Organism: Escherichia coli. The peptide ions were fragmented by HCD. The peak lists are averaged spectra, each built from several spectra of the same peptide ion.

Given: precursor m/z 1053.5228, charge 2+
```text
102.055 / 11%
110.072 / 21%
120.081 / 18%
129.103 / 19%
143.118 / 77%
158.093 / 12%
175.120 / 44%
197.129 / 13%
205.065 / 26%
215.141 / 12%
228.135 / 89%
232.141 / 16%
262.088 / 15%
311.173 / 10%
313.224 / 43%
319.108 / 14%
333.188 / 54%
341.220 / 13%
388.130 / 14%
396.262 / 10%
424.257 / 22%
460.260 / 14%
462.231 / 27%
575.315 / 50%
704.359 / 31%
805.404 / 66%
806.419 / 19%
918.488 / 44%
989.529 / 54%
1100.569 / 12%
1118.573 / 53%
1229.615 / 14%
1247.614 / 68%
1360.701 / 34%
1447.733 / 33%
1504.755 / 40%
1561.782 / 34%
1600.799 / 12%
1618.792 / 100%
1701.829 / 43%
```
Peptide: GLGIM(+15.99)GGGSLEEALTELETGR (confidence 99%)
Elemental formula: C87H148N24O34S | Theoretical neutral mass: 2105.0310 Da | Protein match: NADH-quinone oxidoreductase subunit G (nuoG, P33602)
Labelled peaks: 1618.792 [y16], 228.135 [b3], 143.118 [a2], 1247.614 [y11], 805.404 [y7], 989.529 [y9], 333.188 [y3], 1118.573 [y10], 575.315 [y5], 918.488 [y8], 175.120 [y1], 1701.829 [y17-CH4SO], 313.224 [a4], 1504.755 [y14], 1561.782 [y15], 1360.701 [y12], 1447.733 [y13], 704.359 [y6], 462.231 [y4], 205.065 [int. M(+15.99)G], 424.257 [b5-CH4SO], 806.419 [y7 M+1], 232.141 [y2], 262.088 [int. M(+15.99)GG], 1229.615 [y11-H2O], 319.108 [int. M(+15.99)GGG], 341.220 [b4], 197.129 [int. LT-H2O], 158.093 [y1-NH3], 1100.569 [y10-H2O], 215.141 [int. LT], 1600.799 [y16-H2O], 102.055 [immonium E]